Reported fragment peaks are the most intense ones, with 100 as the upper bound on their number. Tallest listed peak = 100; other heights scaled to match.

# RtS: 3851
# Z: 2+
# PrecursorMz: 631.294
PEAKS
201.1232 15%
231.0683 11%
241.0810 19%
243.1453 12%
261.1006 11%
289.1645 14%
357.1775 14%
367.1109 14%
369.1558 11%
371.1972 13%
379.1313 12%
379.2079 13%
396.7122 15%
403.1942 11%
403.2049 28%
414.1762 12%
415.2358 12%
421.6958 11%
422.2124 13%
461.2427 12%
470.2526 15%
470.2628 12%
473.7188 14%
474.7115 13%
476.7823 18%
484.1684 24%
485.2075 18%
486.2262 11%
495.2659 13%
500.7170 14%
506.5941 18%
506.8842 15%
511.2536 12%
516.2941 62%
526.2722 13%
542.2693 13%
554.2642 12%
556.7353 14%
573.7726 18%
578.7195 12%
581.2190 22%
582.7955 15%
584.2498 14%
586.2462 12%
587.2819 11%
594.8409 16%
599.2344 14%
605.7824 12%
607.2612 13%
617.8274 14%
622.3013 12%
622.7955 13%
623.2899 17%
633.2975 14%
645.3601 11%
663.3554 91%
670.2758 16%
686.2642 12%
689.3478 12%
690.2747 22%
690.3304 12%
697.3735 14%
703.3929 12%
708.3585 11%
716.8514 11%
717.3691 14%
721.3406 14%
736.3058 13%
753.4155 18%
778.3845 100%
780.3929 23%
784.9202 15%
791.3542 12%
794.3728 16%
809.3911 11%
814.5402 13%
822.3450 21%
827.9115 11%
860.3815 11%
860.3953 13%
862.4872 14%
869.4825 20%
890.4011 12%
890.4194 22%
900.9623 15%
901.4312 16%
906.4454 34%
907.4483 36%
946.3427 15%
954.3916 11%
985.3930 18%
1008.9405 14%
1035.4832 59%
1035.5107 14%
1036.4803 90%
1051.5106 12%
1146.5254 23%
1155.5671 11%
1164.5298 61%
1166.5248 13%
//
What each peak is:
y2+ 289.1645
y3+ 403.2049
y4+ 516.2941
y9-H2O++ 573.7726
b5-H2O+ 581.2190
b5+ 599.2344
y5+ 663.3554
y6+ 778.3845
y7+ 906.4454
y7+ isotope 907.4483
y8+ 1035.4832
y9-H2O+ 1146.5254
y9+ 1164.5298
Sequence: PEEQDFINNR - almost certain
Modifications: none | Elemental formula: C53H80N16O20 | Calculated monoisotopic mass: 1260.5735 Da | Matched intensity: 30% | Backbone bonds with an ion: 8 of 9 | Protein: Brevican core protein (BCAN, Q96GW7) | Precursor neutral mass: 1260.573 Da | Order taken from the database: N9-R10

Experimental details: The specimen is from Homo sapiens. Digestion of the proteins employed trypsin. For these measurements the instrument was timsTOF Pro.